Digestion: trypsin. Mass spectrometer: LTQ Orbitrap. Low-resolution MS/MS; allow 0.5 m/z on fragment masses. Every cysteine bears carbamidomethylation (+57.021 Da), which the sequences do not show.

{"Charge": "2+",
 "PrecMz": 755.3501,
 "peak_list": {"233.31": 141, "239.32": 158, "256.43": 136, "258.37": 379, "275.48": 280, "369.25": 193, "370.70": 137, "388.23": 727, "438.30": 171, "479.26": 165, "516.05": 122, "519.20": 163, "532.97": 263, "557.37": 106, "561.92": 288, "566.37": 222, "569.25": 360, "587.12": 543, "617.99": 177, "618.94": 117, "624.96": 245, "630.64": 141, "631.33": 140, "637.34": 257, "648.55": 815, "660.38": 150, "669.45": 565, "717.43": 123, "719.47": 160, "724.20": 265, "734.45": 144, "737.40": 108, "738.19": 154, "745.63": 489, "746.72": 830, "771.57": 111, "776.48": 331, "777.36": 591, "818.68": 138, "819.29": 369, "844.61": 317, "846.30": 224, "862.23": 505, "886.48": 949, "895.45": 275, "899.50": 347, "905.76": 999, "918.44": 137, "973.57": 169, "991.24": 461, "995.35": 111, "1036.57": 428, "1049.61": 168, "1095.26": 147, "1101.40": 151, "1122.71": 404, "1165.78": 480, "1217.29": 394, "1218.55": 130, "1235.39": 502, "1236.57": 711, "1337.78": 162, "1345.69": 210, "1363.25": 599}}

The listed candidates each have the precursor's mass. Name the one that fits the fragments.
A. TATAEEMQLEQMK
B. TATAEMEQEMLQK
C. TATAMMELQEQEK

B: TATAEMEQEMLQK.

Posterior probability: 99%
Fragment ions:
388.23	y3
519.20	y4
631.33	y5-17
648.55	y5
669.45	y11^2
734.45	b7
746.72	p-18^2
776.48	y6
862.23	b8
905.76	y7
973.57	b9-18
991.24	b9
1036.57	y8
1122.71	b10
1165.78	y9
1218.55	b11-17 or y10-18
1235.39	b11
1236.57	y10
1337.78	y11
1345.69	b12-18